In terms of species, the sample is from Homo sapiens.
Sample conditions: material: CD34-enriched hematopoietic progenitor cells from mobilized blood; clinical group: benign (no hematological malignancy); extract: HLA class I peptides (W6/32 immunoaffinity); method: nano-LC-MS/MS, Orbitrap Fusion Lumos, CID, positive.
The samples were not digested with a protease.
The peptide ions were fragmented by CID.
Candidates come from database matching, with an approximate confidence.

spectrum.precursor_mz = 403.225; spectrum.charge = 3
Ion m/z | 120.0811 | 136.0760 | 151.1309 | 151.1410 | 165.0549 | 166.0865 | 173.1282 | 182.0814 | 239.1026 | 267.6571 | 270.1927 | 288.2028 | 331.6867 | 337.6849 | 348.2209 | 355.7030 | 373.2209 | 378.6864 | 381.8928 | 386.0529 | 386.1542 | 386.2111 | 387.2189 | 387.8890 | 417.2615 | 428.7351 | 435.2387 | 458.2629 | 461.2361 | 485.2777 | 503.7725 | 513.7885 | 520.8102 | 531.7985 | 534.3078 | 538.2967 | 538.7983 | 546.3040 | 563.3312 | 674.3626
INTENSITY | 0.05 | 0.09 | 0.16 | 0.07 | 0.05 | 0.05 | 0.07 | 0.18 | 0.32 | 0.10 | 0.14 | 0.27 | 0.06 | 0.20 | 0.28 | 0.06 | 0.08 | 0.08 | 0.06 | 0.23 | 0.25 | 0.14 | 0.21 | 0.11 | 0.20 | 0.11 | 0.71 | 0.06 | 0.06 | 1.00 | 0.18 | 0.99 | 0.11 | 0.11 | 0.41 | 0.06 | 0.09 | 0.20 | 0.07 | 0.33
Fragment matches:
288.20 → y2 +RI
435.24 → y3 +M[Oxidation]
534.31 → y4 +V
267.66 → y4 2+
331.69 → y5 2+ +Q
270.19 → b2 +RL
417.26 → b3 +F
546.30 → b4 +E
674.36 → b5 +Q
337.68 → b5 2+
387.22 → b6 2+ +V
381.89 → precursor-CH4SO 3+
120.08 → imm(F)
Potential peptides:
#1 RLFEQVM[Oxidation]RI - firm
Modified residues: oxidation on M7; Molecular formula: C53H90N16O14S; Calculated monoisotopic mass: 1206.6543 Da; Bonds covered: 6 of 8; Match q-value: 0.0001; Protein: Myeloperoxidase (MPO, P05164); Location: 571-579; Order not shown by the fragments: R1-L2, R8-I9